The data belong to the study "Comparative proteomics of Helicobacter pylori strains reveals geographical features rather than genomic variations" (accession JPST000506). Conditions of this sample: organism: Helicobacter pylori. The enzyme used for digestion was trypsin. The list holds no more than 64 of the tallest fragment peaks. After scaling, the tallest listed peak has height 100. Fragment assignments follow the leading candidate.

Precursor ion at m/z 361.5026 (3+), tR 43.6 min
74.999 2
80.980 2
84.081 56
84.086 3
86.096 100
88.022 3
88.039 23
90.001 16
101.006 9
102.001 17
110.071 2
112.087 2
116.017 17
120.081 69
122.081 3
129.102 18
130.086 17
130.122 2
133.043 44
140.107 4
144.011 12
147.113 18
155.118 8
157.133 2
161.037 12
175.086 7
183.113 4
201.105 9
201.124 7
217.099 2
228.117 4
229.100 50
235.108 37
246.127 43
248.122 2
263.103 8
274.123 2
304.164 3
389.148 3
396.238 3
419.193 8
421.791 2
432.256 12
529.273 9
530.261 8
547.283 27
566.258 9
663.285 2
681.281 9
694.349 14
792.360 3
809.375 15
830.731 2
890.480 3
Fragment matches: y1 +K 147.113, y3 +RE 432.256, y4 +D 547.283, y5 +F 694.349, y6 +D 809.375, b2 +C[Carbamidomethyl]L 274.123, b3 +D 389.148, y1-H2O 129.102, y1-NH3 130.086, y4-H2O 529.273, y4-NH3 530.261, y6-NH3 792.360, a1 133.043, a2 246.127, internal DF-CO 235.108, internal DF 263.103, imm K-NH3 84.081, imm L/I 86.096, imm D 88.039, imm R-NH3 112.087, imm F 120.081
Likeliest peptide: C[Carbamidomethyl]LDFDREK
Reliability: 99%
Runners-up: none
Theoretical neutral mass: 1081.4862 Da
Precursor mass error: -0.3 ppm
Matched intensity: 69%
Protein match: Urease subunit alpha (ureA, P14916)
Residues: 153-160
Organism: Helicobacter pylori
Stretches of unproven order: C1-L2, R6-E7